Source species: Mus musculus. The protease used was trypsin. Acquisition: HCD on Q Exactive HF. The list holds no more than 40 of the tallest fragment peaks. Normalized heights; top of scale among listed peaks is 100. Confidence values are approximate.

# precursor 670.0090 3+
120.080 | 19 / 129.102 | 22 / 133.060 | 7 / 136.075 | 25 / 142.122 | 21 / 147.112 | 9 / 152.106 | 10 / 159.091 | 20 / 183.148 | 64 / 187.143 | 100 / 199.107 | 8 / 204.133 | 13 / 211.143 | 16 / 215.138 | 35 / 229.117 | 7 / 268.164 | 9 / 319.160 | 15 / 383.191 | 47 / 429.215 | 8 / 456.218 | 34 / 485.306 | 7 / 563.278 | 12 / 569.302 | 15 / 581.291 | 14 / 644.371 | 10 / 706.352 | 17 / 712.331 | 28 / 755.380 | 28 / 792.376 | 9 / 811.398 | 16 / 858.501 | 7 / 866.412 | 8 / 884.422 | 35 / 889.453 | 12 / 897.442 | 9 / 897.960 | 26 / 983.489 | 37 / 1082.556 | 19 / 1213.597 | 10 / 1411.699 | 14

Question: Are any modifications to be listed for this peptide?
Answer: Modifications to report: none.

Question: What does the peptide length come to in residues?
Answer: A total of 18 residues.

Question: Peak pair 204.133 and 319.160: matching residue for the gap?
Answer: The interval measures 115.027 and matches aspartate (D), residue mass 115.027.

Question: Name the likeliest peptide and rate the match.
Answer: LTPIGDPTMVVEWLHDGK
How sure: almost certain, 99%
Competing matches: none close

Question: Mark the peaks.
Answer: y1 +K 147.11, y2 +G 204.13, y3 +D 319.16, y4 +H 456.22, y5 +L 569.30, y6 +W 755.38, y7 +E 884.42, y8 +V 983.49, y9 +V 1082.56, y10 +M 1213.60, y12 +PT 1411.70, y12++ 706.35, y14++ +GD 792.38, y16++ +PI 897.44, b2 +LT 215.14, y1-H2O 129.10, y7-H2O 866.41, a2 187.14, int(PI-CO) 183.15, int(TP) 199.11, int(PI) 211.14, int(VE) 229.12, int(PIG) 268.16, int(PIGD) 383.19, int(PTMV) 429.22, int(PIGDPT) 581.29, imm(W) 159.09

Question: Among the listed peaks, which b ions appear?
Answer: b2.

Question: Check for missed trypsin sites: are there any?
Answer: Missed cleavages: none.

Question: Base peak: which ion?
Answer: m/z 187.143 corresponds to a2, i.e. the first 2 residues (LT), charge 1+, minus CO.

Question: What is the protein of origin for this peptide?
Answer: Titin (Ttn, A2ASS6), residues 1732 to 1749.